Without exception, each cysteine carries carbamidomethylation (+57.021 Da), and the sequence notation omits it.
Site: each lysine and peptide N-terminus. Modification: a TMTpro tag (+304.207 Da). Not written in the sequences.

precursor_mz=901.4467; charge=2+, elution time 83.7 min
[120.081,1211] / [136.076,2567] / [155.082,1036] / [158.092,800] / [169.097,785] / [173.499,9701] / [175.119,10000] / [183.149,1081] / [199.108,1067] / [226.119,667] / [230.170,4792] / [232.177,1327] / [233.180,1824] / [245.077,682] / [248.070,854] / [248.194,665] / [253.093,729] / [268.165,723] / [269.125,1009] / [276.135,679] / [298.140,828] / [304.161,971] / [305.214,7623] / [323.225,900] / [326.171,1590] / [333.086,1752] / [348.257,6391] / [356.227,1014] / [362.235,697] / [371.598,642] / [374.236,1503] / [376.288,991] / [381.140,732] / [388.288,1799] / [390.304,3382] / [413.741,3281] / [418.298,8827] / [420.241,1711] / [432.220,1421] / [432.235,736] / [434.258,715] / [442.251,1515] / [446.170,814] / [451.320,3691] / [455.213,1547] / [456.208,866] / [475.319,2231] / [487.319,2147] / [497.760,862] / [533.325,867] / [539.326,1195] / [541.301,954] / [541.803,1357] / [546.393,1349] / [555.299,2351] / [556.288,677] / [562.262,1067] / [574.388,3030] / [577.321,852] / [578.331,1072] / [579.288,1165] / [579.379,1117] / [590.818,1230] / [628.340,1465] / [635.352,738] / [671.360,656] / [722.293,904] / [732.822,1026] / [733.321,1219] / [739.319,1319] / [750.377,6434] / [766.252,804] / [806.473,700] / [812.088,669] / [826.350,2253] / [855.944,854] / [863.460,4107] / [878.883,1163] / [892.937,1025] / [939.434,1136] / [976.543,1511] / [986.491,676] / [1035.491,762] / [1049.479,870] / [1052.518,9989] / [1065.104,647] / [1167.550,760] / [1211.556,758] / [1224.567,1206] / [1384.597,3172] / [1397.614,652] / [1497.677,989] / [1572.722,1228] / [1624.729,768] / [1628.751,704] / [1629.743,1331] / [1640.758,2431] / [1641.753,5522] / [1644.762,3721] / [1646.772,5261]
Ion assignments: 175.119 = y1; 304.161 = y2; 432.220 = y3; 579.288 = y4; 739.319 = y5; 826.350 = y6; 939.434 = y7; 1052.518 = y8; 1167.550 = y9; 1224.567 = y10; 1384.597 = y11; 418.298 = b1; 578.331 = b2; 635.352 = b3; 750.377 = b4; 863.460 = b5; 976.543 = b6; 158.092 = y1-NH3; 562.262 = y4-NH3; 722.293 = y5-NH3; 1035.491 = y8-NH3; 390.304 = a1; 892.937 = precursor-NH3++; 333.086 = int(CGD); 446.170 = int(CGDL); 120.081 = imm F; 305.214 = intact tag
Proposed peptides:
* LCGDLISCFQER	firm, 99%
Theoretical neutral mass: 1800.8823 Da
Precursor error: -1.9 ppm
Bonds covered: 11 of 11
Protein match: Protein kinase C and casein kinase substrate in neurons 3 (Pacsin3, A0A8I6AS02)
Residues whose order the peaks leave open: none

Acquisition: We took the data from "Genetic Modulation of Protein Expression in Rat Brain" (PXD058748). The biological source of the sample is Rattus norvegicus. Protease for the digest: trypsin. Run on Orbitrap Fusion, fragmented with HCD.